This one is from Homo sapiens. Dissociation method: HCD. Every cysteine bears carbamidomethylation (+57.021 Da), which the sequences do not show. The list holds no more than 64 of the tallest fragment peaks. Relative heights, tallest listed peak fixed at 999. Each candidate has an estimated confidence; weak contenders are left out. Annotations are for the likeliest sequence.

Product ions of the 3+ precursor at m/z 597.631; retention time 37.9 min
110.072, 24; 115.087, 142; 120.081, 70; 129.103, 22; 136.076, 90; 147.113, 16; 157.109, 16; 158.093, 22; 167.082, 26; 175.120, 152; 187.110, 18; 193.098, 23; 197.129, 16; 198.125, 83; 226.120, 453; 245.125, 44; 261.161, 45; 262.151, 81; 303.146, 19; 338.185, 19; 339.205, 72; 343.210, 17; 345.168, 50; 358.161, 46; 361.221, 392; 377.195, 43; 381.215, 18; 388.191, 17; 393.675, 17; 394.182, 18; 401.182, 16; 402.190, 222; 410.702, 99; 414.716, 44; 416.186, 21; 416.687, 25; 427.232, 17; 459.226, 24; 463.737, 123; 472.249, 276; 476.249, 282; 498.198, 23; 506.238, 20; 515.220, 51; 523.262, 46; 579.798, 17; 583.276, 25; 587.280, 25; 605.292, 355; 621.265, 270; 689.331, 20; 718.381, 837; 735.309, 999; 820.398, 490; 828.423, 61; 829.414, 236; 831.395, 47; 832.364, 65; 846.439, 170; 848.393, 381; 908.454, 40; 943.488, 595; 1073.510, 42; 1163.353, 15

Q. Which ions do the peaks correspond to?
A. {"175.120": "y1 +R", "262.151": "y2 +S", "361.221": "y3 +V", "476.249": "y4 +D", "605.292": "y5 +E", "303.146": "y5^2", "718.381": "y6 +L", "846.439": "y7 +Q", "943.488": "y8 +P", "472.249": "y8^2", "377.195": "b3 +GYR", "506.238": "b4 +E", "621.265": "b5 +D", "735.309": "b6 +N", "848.393": "b7 +I", "1073.510": "b9 +PQ", "157.109": "y1-H2O", "158.093": "y1-NH3", "245.125": "y2-NH3", "343.210": "y3-H2O", "459.226": "y4-NH3", "587.280": "y5-H2O", "828.423": "y7-H2O", "829.414": "y7-NH3", "414.716": "y7-H2O^2", "463.737": "y8-NH3^2", "416.186": "b7-NH3^2", "193.098": "a2", "820.398": "a7", "187.110": "internal-VS", "198.125": "internal-PQ-CO", "226.120": "internal-PQ", "339.205": "internal-IPQ", "358.161": "internal-LED", "401.182": "internal-RED", "515.220": "internal-REDN", "583.276": "internal-PQLED", "136.076": "imm(Y)"}

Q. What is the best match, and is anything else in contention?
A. GYREDNIPQLEDVSR
Probability: 99%